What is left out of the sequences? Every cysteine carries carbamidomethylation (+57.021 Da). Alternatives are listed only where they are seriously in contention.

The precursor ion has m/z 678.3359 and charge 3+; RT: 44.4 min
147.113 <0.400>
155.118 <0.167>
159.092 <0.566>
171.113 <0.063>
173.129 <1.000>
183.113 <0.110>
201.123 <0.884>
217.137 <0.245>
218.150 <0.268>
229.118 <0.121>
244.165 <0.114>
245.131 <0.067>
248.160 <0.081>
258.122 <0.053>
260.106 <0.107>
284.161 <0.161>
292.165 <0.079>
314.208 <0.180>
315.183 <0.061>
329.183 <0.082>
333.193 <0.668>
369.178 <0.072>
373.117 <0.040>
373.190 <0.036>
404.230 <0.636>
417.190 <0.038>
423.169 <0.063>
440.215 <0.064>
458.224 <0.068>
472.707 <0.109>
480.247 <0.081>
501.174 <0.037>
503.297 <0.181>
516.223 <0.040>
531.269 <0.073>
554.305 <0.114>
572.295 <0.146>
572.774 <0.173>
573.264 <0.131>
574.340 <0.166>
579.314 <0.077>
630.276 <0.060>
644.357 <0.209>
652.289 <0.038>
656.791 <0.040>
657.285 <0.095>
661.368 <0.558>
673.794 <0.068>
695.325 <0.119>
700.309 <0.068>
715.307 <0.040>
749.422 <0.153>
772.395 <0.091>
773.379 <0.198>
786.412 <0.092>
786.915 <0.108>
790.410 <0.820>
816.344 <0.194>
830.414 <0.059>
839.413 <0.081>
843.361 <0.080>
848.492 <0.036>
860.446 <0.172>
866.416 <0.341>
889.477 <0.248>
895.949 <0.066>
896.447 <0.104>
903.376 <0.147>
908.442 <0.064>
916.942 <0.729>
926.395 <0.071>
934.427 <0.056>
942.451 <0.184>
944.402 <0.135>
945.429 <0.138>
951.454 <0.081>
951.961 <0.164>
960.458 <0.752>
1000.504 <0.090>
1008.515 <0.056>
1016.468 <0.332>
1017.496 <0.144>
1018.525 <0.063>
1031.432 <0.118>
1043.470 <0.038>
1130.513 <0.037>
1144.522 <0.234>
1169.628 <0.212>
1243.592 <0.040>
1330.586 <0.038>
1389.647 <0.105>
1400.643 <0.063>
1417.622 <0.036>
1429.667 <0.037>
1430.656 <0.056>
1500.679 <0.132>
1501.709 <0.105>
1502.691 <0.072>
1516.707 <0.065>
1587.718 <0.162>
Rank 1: LSTWRPCDQVESAVAWK
Assignment confidence: 0.99
Modified residues: only the fixed ones
Elemental formula: C90H137N25O27S
Precursor mass error: +1.1 ppm
Matched intensity: 62%
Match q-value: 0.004
Protein: Transketolase (tkt, A0A6L9JJE9)
Protein positions: 488-504
Organism: Photorhabdus laumondii
Observed mass: 2031.986 Da
Cleavage: one end was not made by the enzyme
Labelled peaks: 147.113 = y1+, 159.092 = immonium W, 171.113 = int(AV), 173.129 = a2+, 183.113 = b2-H2O+, 201.123 = b2+, 229.118 = int(VE), 258.122 = int(AW), 284.161 = b3-H2O+, 315.183 = y2-H2O+, 329.183 = int(SAVA), 333.193 = y2+, 373.117 = int(PCD), 404.230 = y3+, 501.174 = int(PCDQ), 503.297 = y4+, 531.269 = int(STWR), 574.340 = y5+, 644.357 = b5+, 661.368 = y6+, 695.325 = y12++, 772.395 = y7-H2O+, 773.379 = y13++, 790.410 = y7+, 866.416 = y14++, 889.477 = y8+, 916.942 = y15++, 951.454 = y16-H2O++, 951.961 = y16-H2O++ M+1, 960.458 = y16++, 1000.504 = y9-NH3+, 1016.468 = b8+, 1144.522 = b9+, 1243.592 = b10+, 1389.647 = y12+

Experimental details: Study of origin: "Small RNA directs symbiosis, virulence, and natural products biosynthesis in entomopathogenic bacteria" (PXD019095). Taxonomy: Photorhabdus laumondii. Protein digestion was performed with trypsin. Spectra were acquired on Q Exactive.